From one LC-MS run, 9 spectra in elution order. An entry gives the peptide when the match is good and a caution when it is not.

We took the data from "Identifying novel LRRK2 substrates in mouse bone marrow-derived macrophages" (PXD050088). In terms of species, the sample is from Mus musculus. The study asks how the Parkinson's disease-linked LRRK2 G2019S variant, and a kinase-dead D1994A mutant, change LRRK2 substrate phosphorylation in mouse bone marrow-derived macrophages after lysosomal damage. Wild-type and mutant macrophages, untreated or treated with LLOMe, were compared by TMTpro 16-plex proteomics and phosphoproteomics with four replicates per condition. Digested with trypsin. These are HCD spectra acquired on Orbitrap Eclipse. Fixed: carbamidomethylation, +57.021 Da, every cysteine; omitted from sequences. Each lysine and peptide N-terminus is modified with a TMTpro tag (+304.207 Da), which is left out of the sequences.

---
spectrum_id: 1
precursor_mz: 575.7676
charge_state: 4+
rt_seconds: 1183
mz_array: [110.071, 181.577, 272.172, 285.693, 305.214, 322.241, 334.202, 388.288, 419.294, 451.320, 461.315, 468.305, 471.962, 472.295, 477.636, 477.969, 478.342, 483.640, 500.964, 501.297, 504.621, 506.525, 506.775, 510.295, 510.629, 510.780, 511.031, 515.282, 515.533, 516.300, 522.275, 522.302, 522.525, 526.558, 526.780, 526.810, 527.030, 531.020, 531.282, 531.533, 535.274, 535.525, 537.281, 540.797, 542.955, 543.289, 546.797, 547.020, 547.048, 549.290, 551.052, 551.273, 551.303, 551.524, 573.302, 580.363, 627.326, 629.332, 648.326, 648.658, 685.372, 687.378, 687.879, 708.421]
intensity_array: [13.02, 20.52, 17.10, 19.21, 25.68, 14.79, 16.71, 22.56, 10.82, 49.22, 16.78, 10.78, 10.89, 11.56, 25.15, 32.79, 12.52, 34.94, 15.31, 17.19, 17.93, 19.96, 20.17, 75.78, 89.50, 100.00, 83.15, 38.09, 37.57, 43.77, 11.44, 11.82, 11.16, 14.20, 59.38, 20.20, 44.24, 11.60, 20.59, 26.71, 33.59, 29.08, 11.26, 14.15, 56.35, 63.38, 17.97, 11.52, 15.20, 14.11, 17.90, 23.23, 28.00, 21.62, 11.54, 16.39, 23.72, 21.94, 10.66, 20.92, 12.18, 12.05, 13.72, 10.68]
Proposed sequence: RHS[+79.9663]M[+15.9949]DRQNS[+79.9663]QEK
Est. probability: 90%
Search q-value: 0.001
Protein's organism: Mus musculus
Measured neutral mass: 2299.041 Da
Matched peaks:
110.071 immonium H
305.214 cleaved tag
334.202 b3-H3PO4^2
451.320 y1
461.315 b1
543.289 b6-H3PO4^2
551.273 precursor-H3PO4^4
551.524 precursor-H3PO4^4 iso1
580.363 y2
708.421 y3

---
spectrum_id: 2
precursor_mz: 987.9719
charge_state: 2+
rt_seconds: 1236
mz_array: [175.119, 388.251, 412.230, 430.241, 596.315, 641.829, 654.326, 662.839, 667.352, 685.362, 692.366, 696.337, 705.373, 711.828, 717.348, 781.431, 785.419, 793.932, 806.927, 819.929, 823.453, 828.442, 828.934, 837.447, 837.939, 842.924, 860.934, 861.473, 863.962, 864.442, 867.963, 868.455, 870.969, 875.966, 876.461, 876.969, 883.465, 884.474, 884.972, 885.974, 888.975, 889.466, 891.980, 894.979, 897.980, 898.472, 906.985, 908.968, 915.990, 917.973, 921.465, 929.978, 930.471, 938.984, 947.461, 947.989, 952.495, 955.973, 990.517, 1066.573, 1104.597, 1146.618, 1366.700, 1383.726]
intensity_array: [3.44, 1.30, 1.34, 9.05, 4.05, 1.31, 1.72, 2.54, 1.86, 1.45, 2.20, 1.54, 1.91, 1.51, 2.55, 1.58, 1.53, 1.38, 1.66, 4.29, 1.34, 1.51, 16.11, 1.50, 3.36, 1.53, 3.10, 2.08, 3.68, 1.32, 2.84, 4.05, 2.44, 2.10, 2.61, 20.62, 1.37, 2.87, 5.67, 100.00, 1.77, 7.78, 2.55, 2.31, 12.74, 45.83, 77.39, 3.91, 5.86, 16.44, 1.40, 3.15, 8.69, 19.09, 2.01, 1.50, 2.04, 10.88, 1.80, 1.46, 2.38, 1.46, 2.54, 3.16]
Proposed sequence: M[+15.9949]TSERERAPS[+79.9663]PASR
Est. probability: 80%
Measured neutral mass: 1973.929 Da
Matched peaks:
175.119 y1
412.230 y4-H2O
430.241 y4
596.315 y6-H3PO4
662.839 y12-H3PO4^2
667.352 y7-H3PO4
705.373 b4-CH4SO
711.828 y12^2
823.453 y8-H3PO4
861.473 b5-CH4SO
938.984 precursor-H3PO4^2
952.495 y9-H3PO4
955.973 precursor-CH4SO^2
990.517 b6-CH4SO
1146.618 b7-CH4SO

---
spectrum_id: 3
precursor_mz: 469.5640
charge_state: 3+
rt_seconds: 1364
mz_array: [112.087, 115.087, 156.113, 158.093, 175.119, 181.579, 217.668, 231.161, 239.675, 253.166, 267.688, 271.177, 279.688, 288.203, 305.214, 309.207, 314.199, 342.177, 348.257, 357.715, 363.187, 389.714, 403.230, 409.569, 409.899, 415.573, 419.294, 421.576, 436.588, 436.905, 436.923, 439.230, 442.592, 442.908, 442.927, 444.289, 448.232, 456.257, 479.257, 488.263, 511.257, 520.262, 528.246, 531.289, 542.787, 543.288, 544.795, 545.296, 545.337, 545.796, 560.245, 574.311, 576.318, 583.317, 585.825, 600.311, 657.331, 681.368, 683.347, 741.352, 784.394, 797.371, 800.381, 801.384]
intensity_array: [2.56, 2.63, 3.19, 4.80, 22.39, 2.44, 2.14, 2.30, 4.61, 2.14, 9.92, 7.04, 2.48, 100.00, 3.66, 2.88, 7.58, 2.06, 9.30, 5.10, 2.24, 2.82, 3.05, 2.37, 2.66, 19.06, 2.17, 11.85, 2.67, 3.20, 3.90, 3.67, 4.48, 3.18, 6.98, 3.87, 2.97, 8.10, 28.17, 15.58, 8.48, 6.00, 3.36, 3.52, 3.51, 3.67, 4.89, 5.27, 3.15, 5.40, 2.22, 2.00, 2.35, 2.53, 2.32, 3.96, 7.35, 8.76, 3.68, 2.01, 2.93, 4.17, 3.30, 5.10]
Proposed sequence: RTM[+15.9949]S[+79.9663]QDLR
Est. probability: 95%
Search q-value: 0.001
Protein's organism: Mus musculus
Measured neutral mass: 1405.670 Da
Matched peaks:
112.087 immonium R-NH3
158.093 y1-NH3
175.119 y1
231.161 b1^2
271.177 y2-NH3
288.203 y2
305.214 cleaved tag
389.714 b4-H3PO4^2
403.230 y3
436.905 precursor-H3PO4^3
448.232 precursor-CH4SO^3
511.257 b6-H3PO4^2
531.289 y4
545.337 b2-NH3
560.245 b6^2
600.311 y5-H3PO4

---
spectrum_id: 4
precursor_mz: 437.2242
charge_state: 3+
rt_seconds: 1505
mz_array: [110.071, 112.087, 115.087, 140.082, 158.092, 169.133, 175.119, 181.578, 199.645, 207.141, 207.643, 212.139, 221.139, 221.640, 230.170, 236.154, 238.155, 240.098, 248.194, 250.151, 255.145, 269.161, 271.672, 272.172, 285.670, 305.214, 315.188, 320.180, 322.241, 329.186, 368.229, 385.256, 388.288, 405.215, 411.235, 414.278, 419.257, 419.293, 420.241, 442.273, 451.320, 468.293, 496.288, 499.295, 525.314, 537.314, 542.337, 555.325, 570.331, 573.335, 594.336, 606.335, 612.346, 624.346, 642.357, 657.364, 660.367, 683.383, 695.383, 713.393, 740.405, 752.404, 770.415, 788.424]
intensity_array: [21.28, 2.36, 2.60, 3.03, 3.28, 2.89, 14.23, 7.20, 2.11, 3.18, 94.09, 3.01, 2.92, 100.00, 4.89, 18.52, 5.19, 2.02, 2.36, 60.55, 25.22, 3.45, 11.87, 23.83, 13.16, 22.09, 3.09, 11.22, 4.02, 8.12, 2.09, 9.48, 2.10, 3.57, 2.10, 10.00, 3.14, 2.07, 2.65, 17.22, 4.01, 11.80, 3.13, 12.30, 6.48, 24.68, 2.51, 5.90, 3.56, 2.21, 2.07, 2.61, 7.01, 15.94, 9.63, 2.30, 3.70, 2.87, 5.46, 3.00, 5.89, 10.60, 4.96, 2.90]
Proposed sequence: HGASST[+79.9663]LPR
Est. probability: 55%
Close rivals: HGASS[+79.9663]TLPR - 30%; HGAS[+79.9663]STLPR - 15%
Protein's organism: Mus musculus
Measured neutral mass: 1308.651 Da
Matched peaks (top candidate):
110.071 immonium H
112.087 immonium R-NH3
158.092 y1-NH3
175.119 y1
221.640 b1^2
250.151 b2^2
255.145 y2-NH3
272.172 y2
285.670 b3^2
305.214 cleaved tag
320.180 b4-H2O^2
329.186 b4^2
368.229 y3-NH3
385.256 y3
414.278 a1
442.273 b1
468.293 y4-H3PO4
499.295 b2
542.337 a3
555.325 y5-H3PO4
570.331 b3
642.357 y6-H3PO4
657.364 b4
713.393 y7-H3PO4
770.415 y8-H3PO4

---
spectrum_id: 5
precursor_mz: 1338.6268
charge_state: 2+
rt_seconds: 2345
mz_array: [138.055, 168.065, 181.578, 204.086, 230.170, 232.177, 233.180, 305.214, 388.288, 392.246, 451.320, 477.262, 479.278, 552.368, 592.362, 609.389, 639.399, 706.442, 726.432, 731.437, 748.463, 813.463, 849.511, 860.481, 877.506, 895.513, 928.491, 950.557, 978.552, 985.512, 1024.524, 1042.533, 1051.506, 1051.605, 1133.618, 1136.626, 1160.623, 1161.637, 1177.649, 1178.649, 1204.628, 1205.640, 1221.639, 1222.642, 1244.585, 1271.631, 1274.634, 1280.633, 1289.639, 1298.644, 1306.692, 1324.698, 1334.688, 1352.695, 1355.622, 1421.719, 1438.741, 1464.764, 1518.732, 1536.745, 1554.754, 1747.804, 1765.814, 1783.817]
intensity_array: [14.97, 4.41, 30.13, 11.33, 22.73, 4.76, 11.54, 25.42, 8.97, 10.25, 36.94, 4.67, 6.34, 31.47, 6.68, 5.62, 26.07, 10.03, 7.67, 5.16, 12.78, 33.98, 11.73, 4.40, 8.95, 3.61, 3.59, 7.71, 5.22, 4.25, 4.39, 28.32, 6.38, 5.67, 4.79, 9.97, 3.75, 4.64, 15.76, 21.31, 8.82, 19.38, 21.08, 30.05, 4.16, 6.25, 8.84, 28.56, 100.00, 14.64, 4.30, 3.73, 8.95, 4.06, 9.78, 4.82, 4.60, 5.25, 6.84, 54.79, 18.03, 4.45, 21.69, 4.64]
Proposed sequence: SSLRETTGSES[+79.9663]DGGDSSSTK
Est. probability: 60%
Close rivals: SSLRETTGS[+79.9663]ESDGGDSSSTK - 35%
Measured neutral mass: 2675.239 Da
Matched peaks (top candidate):
305.214 cleaved tag
392.246 b1
451.320 y1
479.278 b2
552.368 y2
592.362 b3
639.399 y3
726.432 y4
731.437 b4-NH3
748.463 b4
813.463 y5
849.511 a5
860.481 b5-NH3
877.506 b5
928.491 y6
950.557 a6
978.552 b6
985.512 y7
1024.524 y8-H2O
1042.533 y8
1136.626 b8
1205.640 b9-H2O
1289.639 precursor-H3PO4^2
1324.698 a10
1334.688 b10-H2O
1352.695 b10
1355.622 y11-H3PO4
1421.719 b11-H3PO4
1536.745 b12-H3PO4
1765.814 b15-H3PO4

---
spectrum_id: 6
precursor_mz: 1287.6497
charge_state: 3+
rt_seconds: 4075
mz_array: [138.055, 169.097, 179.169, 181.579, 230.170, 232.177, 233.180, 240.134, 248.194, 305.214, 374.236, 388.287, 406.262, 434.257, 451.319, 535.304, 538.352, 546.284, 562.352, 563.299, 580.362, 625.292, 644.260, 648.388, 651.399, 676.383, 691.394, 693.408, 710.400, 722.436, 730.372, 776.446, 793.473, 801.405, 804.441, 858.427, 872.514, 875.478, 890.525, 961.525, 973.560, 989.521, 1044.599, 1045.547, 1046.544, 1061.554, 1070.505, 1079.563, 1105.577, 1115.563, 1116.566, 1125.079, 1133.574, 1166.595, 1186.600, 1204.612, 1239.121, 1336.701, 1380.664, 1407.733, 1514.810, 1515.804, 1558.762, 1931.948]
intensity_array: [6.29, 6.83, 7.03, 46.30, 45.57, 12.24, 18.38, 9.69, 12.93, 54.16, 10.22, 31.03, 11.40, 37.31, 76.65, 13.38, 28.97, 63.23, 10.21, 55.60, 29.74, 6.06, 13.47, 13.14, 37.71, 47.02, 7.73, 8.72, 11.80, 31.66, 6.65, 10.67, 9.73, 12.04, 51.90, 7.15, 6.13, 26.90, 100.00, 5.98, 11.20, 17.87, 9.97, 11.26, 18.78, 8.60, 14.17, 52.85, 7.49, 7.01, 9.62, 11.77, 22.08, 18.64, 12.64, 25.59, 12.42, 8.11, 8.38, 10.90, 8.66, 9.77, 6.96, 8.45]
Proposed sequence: EELQANGSAPAADKEEPASGSAAT[+79.9663]PAAAEK
Est. probability: 95%
Protein's organism: Mus musculus
Measured neutral mass: 3859.927 Da
Matched peaks:
169.097 int(AP)
240.134 int(APA)
305.214 cleaved tag
406.262 a1
434.257 b1
451.319 y1
535.304 a2
562.352 y2-H2O
563.299 b2
580.362 y2
648.388 a3
651.399 y3
676.383 b3
691.394 int(KEE)
722.436 y4
776.446 y5-NH3
793.473 y5
804.441 b4
872.514 y6-H2O
875.478 b5
890.525 y6
961.525 a6
973.560 y7-H3PO4
989.521 b6
1044.599 y8-H3PO4
1046.544 b7
1105.577 a8
1115.563 b8-H2O
1116.566 b8-H2O iso1
1125.079 b16^2
1133.574 b8
1186.600 b9-H2O
1204.612 b9
1514.810 y14-H3PO4
1515.804 y14-H3PO4 iso1
1558.762 b13

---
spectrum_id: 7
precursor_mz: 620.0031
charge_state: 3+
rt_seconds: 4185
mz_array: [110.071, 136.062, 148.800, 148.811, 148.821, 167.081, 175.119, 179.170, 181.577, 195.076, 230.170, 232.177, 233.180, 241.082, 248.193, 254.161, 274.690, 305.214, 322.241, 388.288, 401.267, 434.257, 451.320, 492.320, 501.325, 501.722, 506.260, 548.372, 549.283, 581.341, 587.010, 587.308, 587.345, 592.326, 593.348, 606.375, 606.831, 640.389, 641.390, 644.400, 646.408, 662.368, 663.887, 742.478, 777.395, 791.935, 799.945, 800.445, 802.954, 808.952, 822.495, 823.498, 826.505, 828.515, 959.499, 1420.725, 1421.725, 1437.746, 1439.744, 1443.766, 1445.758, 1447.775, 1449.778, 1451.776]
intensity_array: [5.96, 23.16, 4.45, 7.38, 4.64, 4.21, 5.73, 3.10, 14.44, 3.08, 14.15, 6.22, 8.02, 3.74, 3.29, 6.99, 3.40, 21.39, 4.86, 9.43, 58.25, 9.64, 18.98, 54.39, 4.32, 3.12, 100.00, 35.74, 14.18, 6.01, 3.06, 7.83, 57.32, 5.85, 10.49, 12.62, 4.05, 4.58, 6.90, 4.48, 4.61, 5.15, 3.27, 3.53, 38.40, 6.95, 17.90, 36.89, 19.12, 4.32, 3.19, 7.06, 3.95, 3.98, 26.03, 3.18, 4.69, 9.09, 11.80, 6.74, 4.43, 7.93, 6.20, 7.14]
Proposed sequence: EDLDLS[+79.9663]PRPK
Est. probability: 99%
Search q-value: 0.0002
Protein's organism: Mus musculus
Measured neutral mass: 1856.987 Da
Matched peaks:
254.161 int(PR)
274.690 y2^2
305.214 cleaved tag
401.267 y4^2
434.257 b1
451.320 y1
492.320 y6-H3PO4^2
548.372 y2
549.283 b2
587.345 precursor-H3PO4^3
606.375 y8-H3PO4^2
606.831 b8-H3PO4^2
662.368 b3
663.887 y9-H3PO4^2
777.395 b4
959.499 b6-H3PO4

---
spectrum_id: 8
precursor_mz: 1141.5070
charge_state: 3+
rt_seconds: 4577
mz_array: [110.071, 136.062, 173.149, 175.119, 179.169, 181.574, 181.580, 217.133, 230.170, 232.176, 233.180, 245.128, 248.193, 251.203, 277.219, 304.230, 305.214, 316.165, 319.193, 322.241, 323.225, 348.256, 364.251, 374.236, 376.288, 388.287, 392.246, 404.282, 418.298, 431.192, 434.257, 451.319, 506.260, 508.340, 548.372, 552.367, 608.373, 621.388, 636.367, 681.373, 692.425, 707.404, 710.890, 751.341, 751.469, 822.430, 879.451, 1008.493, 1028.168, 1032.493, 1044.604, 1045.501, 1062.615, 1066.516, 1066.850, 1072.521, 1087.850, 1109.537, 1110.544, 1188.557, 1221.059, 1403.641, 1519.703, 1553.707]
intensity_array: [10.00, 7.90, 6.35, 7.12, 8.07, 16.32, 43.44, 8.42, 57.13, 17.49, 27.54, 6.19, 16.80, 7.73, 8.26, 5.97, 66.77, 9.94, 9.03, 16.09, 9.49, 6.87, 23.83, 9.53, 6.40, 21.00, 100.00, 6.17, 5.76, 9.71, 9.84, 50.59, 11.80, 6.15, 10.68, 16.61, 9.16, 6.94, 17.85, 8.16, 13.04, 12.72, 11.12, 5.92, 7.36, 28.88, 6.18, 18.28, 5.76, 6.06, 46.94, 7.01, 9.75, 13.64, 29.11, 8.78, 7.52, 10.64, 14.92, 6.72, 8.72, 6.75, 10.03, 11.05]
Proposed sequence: SPFADGETPEM[+15.9949]CM[+15.9949]DNIRESEAS[+79.9663]TK
Est. probability: 95%
Protein's organism: Mus musculus
Measured neutral mass: 3421.499 Da
Matched peaks:
305.214 cleaved tag
316.165 int(PFA)
364.251 a1
392.246 b1
431.192 int(PFAD)
451.319 y1
552.367 y2
608.373 a3
621.388 y3-H3PO4
636.367 b3
692.425 y4-H3PO4
707.404 b4
710.890 y10-H3PO4^2
822.430 b5
879.451 b6
1008.493 b7
1109.537 b8

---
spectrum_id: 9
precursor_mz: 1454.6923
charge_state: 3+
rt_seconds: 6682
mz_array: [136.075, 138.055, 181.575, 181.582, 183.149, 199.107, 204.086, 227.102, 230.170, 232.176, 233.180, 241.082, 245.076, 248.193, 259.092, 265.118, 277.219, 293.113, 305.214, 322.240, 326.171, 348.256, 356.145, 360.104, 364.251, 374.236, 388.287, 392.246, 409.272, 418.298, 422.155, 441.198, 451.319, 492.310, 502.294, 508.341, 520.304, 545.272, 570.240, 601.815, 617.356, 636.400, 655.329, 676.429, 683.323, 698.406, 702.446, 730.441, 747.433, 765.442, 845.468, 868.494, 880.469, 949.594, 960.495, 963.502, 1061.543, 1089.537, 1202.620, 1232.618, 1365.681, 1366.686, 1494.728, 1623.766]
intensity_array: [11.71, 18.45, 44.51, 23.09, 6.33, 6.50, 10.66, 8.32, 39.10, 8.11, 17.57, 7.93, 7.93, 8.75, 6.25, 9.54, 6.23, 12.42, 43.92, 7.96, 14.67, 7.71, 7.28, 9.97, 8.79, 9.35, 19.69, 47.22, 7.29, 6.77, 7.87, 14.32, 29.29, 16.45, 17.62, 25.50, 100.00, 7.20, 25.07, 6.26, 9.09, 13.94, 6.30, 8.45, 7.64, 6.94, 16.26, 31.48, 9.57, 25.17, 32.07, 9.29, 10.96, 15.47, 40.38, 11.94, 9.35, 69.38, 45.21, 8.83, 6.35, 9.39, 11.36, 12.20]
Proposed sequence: SQPIDDEIYEELPEEEEDTAS[+79.9663]VKM[+15.9949]DEQGK
Est. probability: 60%
Close rivals: SQPIDDEIYEELPEEEEDT[+79.9663]ASVKM[+15.9949]DEQGK - 35%
Protein's organism: Mus musculus
Measured neutral mass: 4361.055 Da
Matched peaks (top candidate):
136.075 immonium Y
199.107 int(PE-CO)
227.102 int(PE)
241.082 int(EE-H2O)
245.076 int(DE)
259.092 int(EE)
265.118 int(YE-CO)
293.113 int(YE)
305.214 cleaved tag
326.171 int(PID)
356.145 int(PEE)
360.104 int(DDE)
364.251 a1
392.246 b1
422.155 int(YEE)
441.198 int(PIDD)
451.319 y1
492.310 a2
502.294 b2-H2O
508.341 y2
520.304 b2
570.240 int(PIDDE)
617.356 b3
636.400 y3
683.323 int(PIDDEI)
702.446 a4
730.441 b4
747.433 y4-H2O
765.442 y4
845.468 b5
880.469 y5
960.495 b6
963.502 y6-CH4SO
1061.543 a7
1089.537 b7
1202.620 b8
1365.681 b9
1366.686 b9 iso1
1494.728 b10
1623.766 b11